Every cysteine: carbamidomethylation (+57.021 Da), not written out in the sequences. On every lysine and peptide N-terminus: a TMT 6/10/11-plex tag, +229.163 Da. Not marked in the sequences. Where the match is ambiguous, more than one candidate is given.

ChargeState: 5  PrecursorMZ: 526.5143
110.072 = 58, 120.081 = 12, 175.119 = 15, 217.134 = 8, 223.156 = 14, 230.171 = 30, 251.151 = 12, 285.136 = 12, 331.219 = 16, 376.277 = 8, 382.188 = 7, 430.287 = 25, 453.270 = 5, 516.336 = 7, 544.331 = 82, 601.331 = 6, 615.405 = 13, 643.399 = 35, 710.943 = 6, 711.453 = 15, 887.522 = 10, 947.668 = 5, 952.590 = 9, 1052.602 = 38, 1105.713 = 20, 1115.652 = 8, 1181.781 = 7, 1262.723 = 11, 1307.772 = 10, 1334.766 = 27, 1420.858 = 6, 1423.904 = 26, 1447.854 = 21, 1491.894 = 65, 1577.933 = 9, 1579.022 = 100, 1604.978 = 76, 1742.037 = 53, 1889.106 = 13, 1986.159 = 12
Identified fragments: y1+ +R at 175.12, y5+ at 1105.71, y7+ +SD at 1307.77, y8+ +L at 1420.86, y9+ +A at 1491.89, y10+ +L at 1604.98, y11+ +H at 1742.04, y12+ +F at 1889.11, y13+ +P at 1986.16, b1+ +T at 331.22, b2+ +V at 430.29, b3+ +N at 544.33, b4+ +V at 643.40, b6+ +PF at 887.52, a3+ at 516.34, a4+ at 615.41, internal-HL-CO at 223.16, internal-HL at 251.15, internal-FH at 285.14, internal-PFH at 382.19, immonium H at 110.07, immonium F at 120.08, whole tag at 230.17
Best candidate: TVNVPFHLALSDKKSER (confidence 0.99)
Modifications: only the fixed ones
Formula: C110[13C]12H201N28[15N]3O32
Calculated monoisotopic mass: 2627.5368 Da
Share of listed intensity explained: 66%
Backbone bonds with an ion: 12 of 16
Neutral mass: 2627.535 Da
Stretches of unproven order: S11-D12, K13-E16

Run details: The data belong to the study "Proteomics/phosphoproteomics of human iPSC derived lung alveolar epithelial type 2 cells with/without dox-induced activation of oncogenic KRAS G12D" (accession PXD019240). This one is from Homo sapiens. Sample conditions: strain: iPSC line with NKX2-1 GFP and SFTPC tdTomato reporters; material: iPSC-derived alveolar epithelial type 2 cells; genotype: doxycycline-inducible KRAS G12D in AAVS1; extract: whole proteome; tmt mix: doxycycline vs vehicle. For digestion, trypsin was used. Measurements were performed with Q Exactive HF-X as the instrument. Processing: isotope clusters collapsed and converted to charge 1; other peaks left as measured.